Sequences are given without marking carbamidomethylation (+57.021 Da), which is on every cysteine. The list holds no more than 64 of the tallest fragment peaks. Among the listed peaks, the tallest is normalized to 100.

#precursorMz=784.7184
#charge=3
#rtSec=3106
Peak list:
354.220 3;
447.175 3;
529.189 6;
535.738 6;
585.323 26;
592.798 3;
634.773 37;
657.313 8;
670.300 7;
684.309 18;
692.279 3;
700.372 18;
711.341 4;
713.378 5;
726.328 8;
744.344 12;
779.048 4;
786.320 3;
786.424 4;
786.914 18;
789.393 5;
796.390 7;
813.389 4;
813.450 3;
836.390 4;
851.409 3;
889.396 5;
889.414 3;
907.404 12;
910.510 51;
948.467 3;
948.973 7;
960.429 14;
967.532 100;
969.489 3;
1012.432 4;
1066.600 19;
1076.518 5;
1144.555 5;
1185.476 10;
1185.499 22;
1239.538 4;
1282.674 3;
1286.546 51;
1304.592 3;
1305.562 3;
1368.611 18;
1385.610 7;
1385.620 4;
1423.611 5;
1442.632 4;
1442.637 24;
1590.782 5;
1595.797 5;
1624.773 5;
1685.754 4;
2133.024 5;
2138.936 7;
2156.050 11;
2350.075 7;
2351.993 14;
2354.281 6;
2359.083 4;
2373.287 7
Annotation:
- y9, 967.532
- y8, 910.510
- b11, 1286.546
- b11-H2O++, 634.773
- b10, 1185.499
- y10, 1066.600
- b12-H2O++, 684.309
- y6, 700.372
- b8, 907.404
- b7, 744.344
- b6, 657.313
- b7-H2O, 726.328
- y14-NH3++, 796.390
- b12, 1385.610
- b9++, 535.738
- int(SYYD), 529.189
- y14-H2O, 1590.782
- b8-H2O, 889.396
- p-NH3+++, 779.048
- b13, 1442.632
- b4, 447.175
- y12, 1282.674
- y7, 813.450
Likeliest peptide: HHGDPLSYYDTVGPINPNVTR (0.99)
Chemical formula: C104H154N30O33
Calculated monoisotopic mass: 2351.1295 Da
Error: +1.7 ppm
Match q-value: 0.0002
Neutral mass: 2351.133 Da
Stretches of unproven order: H1-D4, P5-L6, N16-R21

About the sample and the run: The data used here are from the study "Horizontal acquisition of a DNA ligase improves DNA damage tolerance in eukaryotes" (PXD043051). Sample origin: Adineta vaga. Bdelloid rotifer Adineta vaga was exposed to X-ray radiation and its soluble proteome was compared with non-irradiated animals at several times after irradiation. The aim was to find proteins induced by ionizing radiation, such as a horizontally acquired DNA ligase. Sample conditions: material: whole animal soluble protein extract. Proteins were cut into peptides with trypsin. Instrument: timsTOF Pro.